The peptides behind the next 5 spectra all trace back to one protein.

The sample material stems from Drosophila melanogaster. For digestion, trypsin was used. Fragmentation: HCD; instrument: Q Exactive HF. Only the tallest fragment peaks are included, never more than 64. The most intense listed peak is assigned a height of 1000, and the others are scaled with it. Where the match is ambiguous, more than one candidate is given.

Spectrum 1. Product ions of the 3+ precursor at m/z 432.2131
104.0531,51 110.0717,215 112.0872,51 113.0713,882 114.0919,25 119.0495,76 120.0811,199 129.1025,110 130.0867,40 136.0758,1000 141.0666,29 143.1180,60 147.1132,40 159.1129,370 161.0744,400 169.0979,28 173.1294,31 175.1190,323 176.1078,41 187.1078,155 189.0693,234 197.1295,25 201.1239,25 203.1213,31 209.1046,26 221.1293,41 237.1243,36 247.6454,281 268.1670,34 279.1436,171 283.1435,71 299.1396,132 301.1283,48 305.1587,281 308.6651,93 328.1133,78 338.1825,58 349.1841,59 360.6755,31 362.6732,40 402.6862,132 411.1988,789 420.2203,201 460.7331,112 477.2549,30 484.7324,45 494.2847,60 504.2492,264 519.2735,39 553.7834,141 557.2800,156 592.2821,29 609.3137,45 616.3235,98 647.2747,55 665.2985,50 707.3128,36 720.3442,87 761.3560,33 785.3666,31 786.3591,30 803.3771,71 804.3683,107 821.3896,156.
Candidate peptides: {"GMVSVPDDYRR": "confident"}
Ion assignments: {"imm. M": 104.0531, "imm. R-NH3": 112.0872, "imm. Y": 136.0758, "int. VS-CO": 159.1129, "a2": 161.0744, "int. VS-H2O": 169.0979, "y1": 175.1190, "int. VS": 187.1078, "b2": 189.0693, "int. VP": 197.1295, "y3++": 247.6454, "y4++": 305.1587, "int. PDD": 328.1133, "y5++": 362.6732, "y6-NH3++": 402.6862, "y6++": 411.1988, "y7++": 460.7331, "y3-NH3": 477.2549, "y3": 494.2847, "y8++": 504.2492, "y9++": 553.7834, "y4-NH3": 592.2821, "y4": 609.3137, "int. PDDYR": 647.2747, "y5-NH3": 707.3128, "y6-H2O": 803.3771, "y6-NH3": 804.3683, "y6": 821.3896}

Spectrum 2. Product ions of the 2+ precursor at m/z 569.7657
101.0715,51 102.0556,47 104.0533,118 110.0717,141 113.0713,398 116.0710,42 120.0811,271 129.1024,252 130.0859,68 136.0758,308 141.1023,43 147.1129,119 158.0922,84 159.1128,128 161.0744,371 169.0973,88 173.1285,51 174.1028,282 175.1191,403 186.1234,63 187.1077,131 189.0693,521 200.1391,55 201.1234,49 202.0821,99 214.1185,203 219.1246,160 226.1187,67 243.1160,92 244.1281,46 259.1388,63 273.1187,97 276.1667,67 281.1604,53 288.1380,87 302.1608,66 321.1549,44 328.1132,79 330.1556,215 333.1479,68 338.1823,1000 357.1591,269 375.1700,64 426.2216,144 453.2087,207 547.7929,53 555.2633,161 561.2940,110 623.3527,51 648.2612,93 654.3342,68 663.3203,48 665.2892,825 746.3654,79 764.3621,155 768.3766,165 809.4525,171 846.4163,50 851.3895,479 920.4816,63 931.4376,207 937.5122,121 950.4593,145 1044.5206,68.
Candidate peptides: {"GMVSVPDDYR": "confident"}
Ion assignments: {"imm. M": 104.0533, "imm. Y": 136.0758, "y1-NH3": 158.0922, "int. VS-CO": 159.1128, "a2": 161.0744, "int. VS-H2O": 169.0973, "y1": 175.1191, "int. VS": 187.1077, "b2": 189.0693, "b3": 288.1380, "y2-NH3": 321.1549, "int. PDD": 328.1132, "y5++": 333.1479, "y2": 338.1823, "b4-H2O": 357.1591, "b4": 375.1700, "y3": 453.2087, "y5-NH3": 648.2612, "y5": 665.2892, "y6": 764.3621, "y7": 851.3895, "y8": 950.4593}

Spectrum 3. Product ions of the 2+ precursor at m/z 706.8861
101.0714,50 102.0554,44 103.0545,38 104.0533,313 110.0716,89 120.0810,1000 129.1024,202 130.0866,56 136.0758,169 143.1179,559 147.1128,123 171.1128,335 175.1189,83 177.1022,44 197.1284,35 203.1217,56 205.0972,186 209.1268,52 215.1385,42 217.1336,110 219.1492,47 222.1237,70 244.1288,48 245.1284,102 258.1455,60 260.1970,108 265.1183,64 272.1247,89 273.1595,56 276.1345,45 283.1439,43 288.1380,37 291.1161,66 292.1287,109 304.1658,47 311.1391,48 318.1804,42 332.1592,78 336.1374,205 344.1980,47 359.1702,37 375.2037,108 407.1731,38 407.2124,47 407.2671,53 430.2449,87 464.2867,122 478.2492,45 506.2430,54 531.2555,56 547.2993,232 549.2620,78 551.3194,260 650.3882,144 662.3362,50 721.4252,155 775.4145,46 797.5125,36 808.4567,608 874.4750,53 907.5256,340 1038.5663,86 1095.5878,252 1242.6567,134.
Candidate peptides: {"AVFGMVSAVSGFIK": "confident"}
Ion assignments: {"imm. M": 104.0533, "imm. F": 120.0810, "y1-H2O": 129.1024, "y1-NH3": 130.0866, "a2": 143.1179, "y1": 147.1128, "b2": 171.1128, "int. FG-CO": 177.1022, "int. FG": 205.0972, "int. VSG": 244.1288, "int. VSA": 258.1455, "y2": 260.1970, "int. GMV": 288.1380, "int. SGF": 292.1287, "int. VFG": 304.1658, "b3": 318.1804, "int. FGM": 336.1374, "b4": 375.2037, "y3": 407.2671, "y4": 464.2867, "a5": 478.2492, "b5": 506.2430, "y5": 551.3194, "y6": 650.3882, "y7": 721.4252, "y8": 808.4567, "y9": 907.5256, "y10": 1038.5663, "y11": 1095.5878, "y12": 1242.6567}

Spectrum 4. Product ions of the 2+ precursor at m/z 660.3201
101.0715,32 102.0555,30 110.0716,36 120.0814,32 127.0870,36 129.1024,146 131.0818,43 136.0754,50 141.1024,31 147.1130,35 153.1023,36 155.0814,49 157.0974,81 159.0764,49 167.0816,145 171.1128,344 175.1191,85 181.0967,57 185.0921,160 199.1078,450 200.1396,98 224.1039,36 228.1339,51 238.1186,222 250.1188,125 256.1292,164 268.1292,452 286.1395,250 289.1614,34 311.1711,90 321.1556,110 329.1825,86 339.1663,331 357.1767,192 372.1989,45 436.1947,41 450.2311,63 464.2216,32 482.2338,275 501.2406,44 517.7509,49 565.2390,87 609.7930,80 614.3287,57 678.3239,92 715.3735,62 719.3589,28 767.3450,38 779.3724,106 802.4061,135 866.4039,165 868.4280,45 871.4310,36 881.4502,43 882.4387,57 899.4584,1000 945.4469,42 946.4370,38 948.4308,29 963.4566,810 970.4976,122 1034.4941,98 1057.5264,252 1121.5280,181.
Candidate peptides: {"TPSAPSTLEM[+15.9949]NR": "confident"}
Ion assignments: {"imm. E": 102.0555, "int. SA-CO": 131.0818, "int. PS-CO": 157.0974, "int. SA": 159.0764, "int. PS-H2O": 167.0816, "a2": 171.1128, "y1": 175.1191, "b2-H2O": 181.0967, "int. PS": 185.0921, "b2": 199.1078, "int. PSA-H2O": 238.1186, "int. PSA": 256.1292, "b3-H2O": 268.1292, "b3": 286.1395, "y2": 289.1614, "a4": 329.1825, "b4-H2O": 339.1663, "b4": 357.1767, "y3-CH4SO": 372.1989, "y3": 436.1947, "y8-CH4SO++": 450.2311, "y8++": 482.2338, "y4-CH4SO": 501.2406, "y9++": 517.7509, "y4": 565.2390, "y11++": 609.7930, "y5-CH4SO": 614.3287, "y5": 678.3239, "y6-CH4SO": 715.3735, "y6": 779.3724, "y7-CH4SO": 802.4061, "y7": 866.4039, "y8-CH4SO": 899.4584, "y8-H2O": 945.4469, "y8-NH3": 946.4370, "y8": 963.4566, "y9-CH4SO": 970.4976, "y9": 1034.4941, "y10-CH4SO": 1057.5264, "y10": 1121.5280}

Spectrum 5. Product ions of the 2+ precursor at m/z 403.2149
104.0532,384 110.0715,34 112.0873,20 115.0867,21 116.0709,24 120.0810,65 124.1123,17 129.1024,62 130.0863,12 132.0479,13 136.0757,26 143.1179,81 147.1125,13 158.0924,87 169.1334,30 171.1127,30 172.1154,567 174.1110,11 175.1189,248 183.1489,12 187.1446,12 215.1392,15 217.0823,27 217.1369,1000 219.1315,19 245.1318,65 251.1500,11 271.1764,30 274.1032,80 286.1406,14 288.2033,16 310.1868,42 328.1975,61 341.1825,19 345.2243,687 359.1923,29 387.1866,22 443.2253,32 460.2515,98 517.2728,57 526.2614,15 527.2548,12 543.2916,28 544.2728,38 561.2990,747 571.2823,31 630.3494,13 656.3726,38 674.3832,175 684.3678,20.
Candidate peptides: {"MITDGLR": "confident"}
Ion assignments: {"imm. M": 104.0532, "imm. R-NH3": 112.0873, "int. GL-CO": 143.1179, "y1-NH3": 158.0924, "int. GL": 171.1127, "y1": 175.1189, "int. IT-CO": 187.1446, "int. IT": 215.1392, "int. TD": 217.0823, "a2": 217.1369, "b2": 245.1318, "y2-NH3": 271.1764, "int. TDG": 274.1032, "int. DGL": 286.1406, "y2": 288.2033, "y3-NH3": 328.1975, "y3": 345.2243, "int. ITDG": 387.1866, "y4-NH3": 443.2253, "y4": 460.2515, "y5-H2O": 543.2916, "y5-NH3": 544.2728, "y5": 561.2990, "y6-H2O": 656.3726, "y6": 674.3832}

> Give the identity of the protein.
Innexin inx3 (Inx3, Q9VAS7).

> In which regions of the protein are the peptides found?
AVFGMVSAVSGFIK (2-15), MITDGLR (145-151), GMVSVPDDYR (152-161), GMVSVPDDYRR (152-162), TPSAPSTLEMNR (364-375).

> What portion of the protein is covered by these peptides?
44 of 395 residues (11%).